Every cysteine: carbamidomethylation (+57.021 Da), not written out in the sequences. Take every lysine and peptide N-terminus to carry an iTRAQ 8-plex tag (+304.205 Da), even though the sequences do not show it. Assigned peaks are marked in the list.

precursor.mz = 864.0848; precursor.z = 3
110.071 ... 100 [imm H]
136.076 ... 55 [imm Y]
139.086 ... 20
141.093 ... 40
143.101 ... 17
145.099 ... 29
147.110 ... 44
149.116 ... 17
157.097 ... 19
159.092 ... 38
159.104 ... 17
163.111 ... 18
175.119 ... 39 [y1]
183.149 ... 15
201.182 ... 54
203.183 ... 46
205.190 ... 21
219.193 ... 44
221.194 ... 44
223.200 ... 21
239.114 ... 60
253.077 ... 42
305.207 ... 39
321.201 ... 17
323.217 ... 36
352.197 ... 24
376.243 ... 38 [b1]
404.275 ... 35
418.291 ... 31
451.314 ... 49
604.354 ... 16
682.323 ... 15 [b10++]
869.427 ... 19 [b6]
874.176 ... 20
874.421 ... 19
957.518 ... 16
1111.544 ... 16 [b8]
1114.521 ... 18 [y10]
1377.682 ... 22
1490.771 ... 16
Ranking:
  ATGDGYLEHN(deam)LGNIYNSAYGR (prob. 65%)
Measured neutral mass: 2589.233 Da

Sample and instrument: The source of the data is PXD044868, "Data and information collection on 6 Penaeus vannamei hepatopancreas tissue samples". Derived from Penaeus vannamei. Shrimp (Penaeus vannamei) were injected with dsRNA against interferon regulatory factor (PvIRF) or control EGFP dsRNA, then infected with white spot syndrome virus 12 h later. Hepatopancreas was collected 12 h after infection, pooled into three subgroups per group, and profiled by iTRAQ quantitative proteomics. Sample conditions: material: hepatopancreas; treatment: white spot syndrome virus infection; time: 12 h post infection. For digestion, trypsin was used. Instrument | Q Exactive HF.